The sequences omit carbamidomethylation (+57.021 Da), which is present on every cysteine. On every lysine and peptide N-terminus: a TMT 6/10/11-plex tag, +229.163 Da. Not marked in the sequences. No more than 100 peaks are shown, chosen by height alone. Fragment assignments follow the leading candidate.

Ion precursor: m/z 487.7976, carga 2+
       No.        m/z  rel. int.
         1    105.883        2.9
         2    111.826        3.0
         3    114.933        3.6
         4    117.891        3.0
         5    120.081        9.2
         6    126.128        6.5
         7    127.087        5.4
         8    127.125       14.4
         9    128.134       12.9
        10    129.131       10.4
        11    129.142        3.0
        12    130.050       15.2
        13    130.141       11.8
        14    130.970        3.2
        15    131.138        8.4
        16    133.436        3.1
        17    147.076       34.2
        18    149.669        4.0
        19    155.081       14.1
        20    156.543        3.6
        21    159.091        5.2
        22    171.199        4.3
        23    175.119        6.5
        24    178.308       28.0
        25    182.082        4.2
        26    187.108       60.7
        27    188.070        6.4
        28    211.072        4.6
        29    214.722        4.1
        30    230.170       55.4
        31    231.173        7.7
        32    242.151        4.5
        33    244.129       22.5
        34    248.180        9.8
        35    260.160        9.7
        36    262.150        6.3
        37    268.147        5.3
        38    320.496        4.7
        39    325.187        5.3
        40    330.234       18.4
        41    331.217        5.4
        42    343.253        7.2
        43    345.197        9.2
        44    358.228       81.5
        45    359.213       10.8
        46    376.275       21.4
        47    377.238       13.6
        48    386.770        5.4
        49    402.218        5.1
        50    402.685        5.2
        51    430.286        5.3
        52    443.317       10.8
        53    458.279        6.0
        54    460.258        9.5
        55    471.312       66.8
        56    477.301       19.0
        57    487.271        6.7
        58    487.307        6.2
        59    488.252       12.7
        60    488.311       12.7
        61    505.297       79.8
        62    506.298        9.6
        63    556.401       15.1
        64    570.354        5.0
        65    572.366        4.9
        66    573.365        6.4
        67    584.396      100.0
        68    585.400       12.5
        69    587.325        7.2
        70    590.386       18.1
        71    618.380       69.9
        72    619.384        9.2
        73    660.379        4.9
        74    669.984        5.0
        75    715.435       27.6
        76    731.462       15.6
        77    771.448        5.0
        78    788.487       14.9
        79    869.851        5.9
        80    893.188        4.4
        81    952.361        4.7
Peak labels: 187.11 = y2, 244.13 = y3, 358.23 = b1, 505.30 = b2, 618.38 = b3, 731.46 = b4, 788.49 = b5, 330.23 = a1, 477.30 = a2, 590.39 = a3, 127.09 = internal GP-CO, 155.08 = internal GP, 120.08 = immonium F, 230.17 = tag ion, 126.13 = reporter ion, 127.13 = reporter ion, 128.13 = reporter ion, 129.13 = reporter ion, 129.14 = reporter ion, 130.14 = reporter ion, 131.14 = reporter ion, 231.17 = tag ion iso1, 506.30 = b2 iso1, 619.38 = b3 iso1
Top hit: QFLLGPA
Confidence: strong
Elemental formula: C44[13C]4H76N9[15N]O11 | Intensity explained: 49% | Cleavages seen: 5 of 6 | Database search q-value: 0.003 | Protein: Sucrase-isomaltase, intestinal (Mgam, A0A571BF69) | Neutral mass: 973.581 Da | Cleavage: one end was not made by the enzyme | Order not shown by the fragments: P6-A7

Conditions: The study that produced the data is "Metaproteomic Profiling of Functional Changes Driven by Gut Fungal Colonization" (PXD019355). Derived from Mus musculus. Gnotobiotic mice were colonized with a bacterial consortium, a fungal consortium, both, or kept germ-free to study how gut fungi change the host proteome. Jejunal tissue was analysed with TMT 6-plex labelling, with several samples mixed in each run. Sample details: material: jejunal tissue. Proteolysis was carried out with trypsin. Run on Orbitrap Fusion Lumos, fragmented with HCD.